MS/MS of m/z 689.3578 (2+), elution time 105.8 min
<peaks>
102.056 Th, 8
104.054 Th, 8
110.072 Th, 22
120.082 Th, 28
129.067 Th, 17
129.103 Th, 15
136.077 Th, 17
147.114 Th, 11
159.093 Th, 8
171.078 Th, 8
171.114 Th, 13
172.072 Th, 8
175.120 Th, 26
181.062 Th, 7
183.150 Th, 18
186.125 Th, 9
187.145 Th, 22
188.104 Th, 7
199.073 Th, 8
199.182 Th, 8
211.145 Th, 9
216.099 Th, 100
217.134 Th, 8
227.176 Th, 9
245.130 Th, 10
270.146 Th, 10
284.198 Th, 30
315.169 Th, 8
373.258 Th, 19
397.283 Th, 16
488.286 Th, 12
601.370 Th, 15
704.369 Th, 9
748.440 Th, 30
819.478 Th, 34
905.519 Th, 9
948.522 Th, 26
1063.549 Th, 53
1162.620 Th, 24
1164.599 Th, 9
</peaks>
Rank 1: TNVDEAFIDVVR
Chance of being right: 99%
Monoisotopic mass: 1376.6936 Da
Error: +5.4 ppm
Matched intensity: 56%
Backbone bonds with an ion: 9 of 11
Protein's organism: Candida albicans
Observed mass: 1376.701 Da
Order not fixed by the main ion series: T1-N2
Fragment annotation: [(102.056, "imm. E"), (120.082, "imm. F"), (175.120, "y1"), (188.104, "a2"), (199.073, "b2-NH3"), (216.099, "b2"), (315.169, "b3"), (373.258, "y3"), (488.286, "y4"), (601.370, "y5"), (748.440, "y6"), (819.478, "y7"), (948.522, "y8"), (1063.549, "y9"), (1162.620, "y10")]

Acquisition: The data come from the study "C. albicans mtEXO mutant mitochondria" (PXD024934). Organism of origin: Candida albicans. Sample conditions: material: isolated mitochondria; extract: FASP trypsin digest. Digestion: trypsin. The mass spectrometer used was LTQ Orbitrap Elite, with HCD as the fragmentation method.